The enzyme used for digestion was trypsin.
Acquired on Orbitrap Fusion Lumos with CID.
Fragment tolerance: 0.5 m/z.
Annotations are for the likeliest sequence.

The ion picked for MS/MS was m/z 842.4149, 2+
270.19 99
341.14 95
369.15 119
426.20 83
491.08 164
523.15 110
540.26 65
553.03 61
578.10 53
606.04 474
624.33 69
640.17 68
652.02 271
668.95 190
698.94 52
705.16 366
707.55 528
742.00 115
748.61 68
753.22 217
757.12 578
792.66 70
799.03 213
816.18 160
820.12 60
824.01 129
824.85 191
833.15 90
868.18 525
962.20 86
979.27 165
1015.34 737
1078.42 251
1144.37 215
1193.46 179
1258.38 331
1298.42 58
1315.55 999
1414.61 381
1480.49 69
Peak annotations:
* 270.19 = b(3)
* 341.14 = a(4)
* 369.15 = b(4)
* 426.20 = b(5)
* 491.08 = y(5)
* 523.15 = b(6)-NH3
* 540.26 = b(6)
* 606.04 = y(6)
* 652.02 = b(7)-NH3
* 668.95 = b(7)
* 698.94 = y(13)-H2O 2+
* 705.16 = y(7)
* 707.55 = y(13) 2+
* 757.12 = y(14) 2+
* 792.66 = y(15) 2+
* 816.18 = b(8)
* 833.15 = prec-H2O 2+
* 868.18 = y(8)
* 962.20 = b(9)-NH3
* 979.27 = b(9)
* 1015.34 = y(9)
* 1078.42 = b(10)
* 1144.37 = y(10)
* 1193.46 = b(11)
* 1258.38 = y(11)
* 1298.42 = y(12)-NH3
* 1315.55 = y(12)
* 1414.61 = y(13)
* 1480.49 = b(14)
Candidate peptides:
#1 VAVVGNEFYVN(+0.98)GTEGK, 99%
Matched intensity: 86%
Cleavages seen: 12 of 15
Observed mass: 1682.815 Da